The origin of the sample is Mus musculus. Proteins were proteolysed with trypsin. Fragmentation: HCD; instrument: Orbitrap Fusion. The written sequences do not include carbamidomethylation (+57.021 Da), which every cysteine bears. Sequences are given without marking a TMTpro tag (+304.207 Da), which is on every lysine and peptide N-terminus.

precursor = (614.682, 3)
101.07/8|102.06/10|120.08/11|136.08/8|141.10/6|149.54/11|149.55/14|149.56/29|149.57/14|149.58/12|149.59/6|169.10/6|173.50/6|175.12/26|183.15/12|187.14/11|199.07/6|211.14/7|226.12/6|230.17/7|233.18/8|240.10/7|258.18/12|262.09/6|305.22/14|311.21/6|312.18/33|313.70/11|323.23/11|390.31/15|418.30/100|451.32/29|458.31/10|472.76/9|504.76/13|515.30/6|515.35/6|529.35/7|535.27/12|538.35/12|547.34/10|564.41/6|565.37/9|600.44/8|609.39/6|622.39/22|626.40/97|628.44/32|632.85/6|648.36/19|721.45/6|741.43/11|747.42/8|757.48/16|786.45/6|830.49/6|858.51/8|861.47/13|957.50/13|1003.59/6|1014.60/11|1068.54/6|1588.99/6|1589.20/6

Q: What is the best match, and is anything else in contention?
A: {"LPLEQSEDPAGLIR": "99%"}

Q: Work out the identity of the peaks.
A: 101.07 is Imm-Q, 102.06 is Imm-E, 141.10 is int. PA-28, 169.10 is int. PA, 175.12 is y1, 183.15 is int. PL-28, 211.14 is int. PL, 226.12 is int. PAG, 305.22 is tag ion, 313.70 is y6(2+), 390.31 is a1, 418.30 is b1, 458.31 is y4, 515.35 is b2, 529.35 is y5, 600.44 is a3, 626.40 is y6, 628.44 is b3, 741.43 is y7, 757.48 is b4, 957.50 is y9, 1068.54 is y10-17

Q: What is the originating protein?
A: Peptide-N(4)-(N-acetyl-beta-glucosaminyl)asparagine amidase (Ngly1, Q9JI78), residues 131 to 144.

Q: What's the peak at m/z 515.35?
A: mz=515.35; ion=b2; description=the first 2 residues (LP), charge 1+